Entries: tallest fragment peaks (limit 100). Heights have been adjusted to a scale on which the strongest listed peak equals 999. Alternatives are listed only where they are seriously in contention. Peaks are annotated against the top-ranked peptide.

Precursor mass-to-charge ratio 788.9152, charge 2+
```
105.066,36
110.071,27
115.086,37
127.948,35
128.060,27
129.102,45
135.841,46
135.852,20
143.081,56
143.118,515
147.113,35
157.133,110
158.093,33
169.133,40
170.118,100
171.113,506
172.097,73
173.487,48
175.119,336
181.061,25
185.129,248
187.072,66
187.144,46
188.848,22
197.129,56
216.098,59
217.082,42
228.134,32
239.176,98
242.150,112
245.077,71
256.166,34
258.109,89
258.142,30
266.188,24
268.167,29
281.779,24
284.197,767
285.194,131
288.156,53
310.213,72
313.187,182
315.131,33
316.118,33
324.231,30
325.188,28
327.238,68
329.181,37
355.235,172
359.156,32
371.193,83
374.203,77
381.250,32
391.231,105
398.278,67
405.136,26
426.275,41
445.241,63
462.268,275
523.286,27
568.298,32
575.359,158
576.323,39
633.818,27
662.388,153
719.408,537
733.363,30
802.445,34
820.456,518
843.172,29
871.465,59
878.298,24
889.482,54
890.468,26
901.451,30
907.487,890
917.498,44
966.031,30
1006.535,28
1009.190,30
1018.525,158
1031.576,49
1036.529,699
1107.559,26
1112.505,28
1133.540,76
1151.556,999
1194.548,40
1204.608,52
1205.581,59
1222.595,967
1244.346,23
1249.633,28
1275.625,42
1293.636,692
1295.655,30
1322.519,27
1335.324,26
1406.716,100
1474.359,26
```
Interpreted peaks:
175.119  y(1)
820.456  y(7)
907.487  y(8)
1036.529  y(9)
1151.556  y(10)
1222.595  y(11)
1293.636  y(12)
1406.716  y(13)
171.113  b(2)
284.197  b(3)
355.235  b(4)
426.275  b(5)
158.093  y(1)-NH3
802.445  y(7)-H2O
889.482  y(8)-H2O
445.241  y(8)-H2O(2+)
1018.525  y(9)-H2O
1133.540  y(10)-H2O
1205.581  y(11)-NH3
1275.625  y(12)-H2O
266.188  b(3)-H2O
523.286  b(6)-H2O
143.118  a(2)
398.278  a(5)
115.086  int(AA-CO)
143.081  int(AA)
157.133  int(LA-CO)
185.129  int(LA)
187.072  int(AD)
245.077  int(DE)
256.166  int(LAA)
258.109  int(AAD)
316.118  int(ADE)
ID: GILAADESVGSMAK[Lactyl]R, 0.40
Measured neutral mass: 1575.816 Da

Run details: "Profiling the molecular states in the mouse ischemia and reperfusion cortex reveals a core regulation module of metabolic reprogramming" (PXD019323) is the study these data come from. In terms of species, the sample is from Mus musculus. The protein sample was treated with trypsin for digestion. The mass spectrometer used was Q Exactive Plus, with HCD as the fragmentation method.